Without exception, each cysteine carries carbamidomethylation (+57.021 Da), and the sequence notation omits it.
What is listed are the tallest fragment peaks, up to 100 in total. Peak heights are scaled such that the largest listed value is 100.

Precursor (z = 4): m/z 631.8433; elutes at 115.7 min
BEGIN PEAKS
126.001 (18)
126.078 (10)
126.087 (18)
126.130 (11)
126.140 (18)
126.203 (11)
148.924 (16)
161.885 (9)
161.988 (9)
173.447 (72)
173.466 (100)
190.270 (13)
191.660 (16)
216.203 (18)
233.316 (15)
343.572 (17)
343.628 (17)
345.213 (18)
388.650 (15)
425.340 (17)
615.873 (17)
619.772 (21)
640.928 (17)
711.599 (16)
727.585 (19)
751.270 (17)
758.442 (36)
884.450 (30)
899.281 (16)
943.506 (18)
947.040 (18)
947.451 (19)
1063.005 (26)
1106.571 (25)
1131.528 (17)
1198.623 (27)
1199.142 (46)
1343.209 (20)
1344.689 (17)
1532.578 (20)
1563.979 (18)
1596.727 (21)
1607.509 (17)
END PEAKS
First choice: LDVSKPTNAYEFGQVLSTISARK (toss-up, 60%)
Observed mass: 2523.344 Da
Peaks accounted for: 345.213 [c3], 758.442 [c7], 884.450 [z16²⁺], 943.506 [c9], 1106.571 [c10]

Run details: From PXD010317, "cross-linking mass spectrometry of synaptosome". The material is from Mus musculus. Synaptosomes/microsomes isolated by sucrose-gradient centrifugation, cross-linked with 1 mM DSSO, reduced, alkylated, Lys-C/trypsin digested, SCX fractionated; C18 reversed-phase LC on Orbitrap with CID-MS2-MS3-ETD-MS2 acquisition. enzyme=trypsin. Instrument = LTQ Orbitrap Elite; fragmentation = ETD.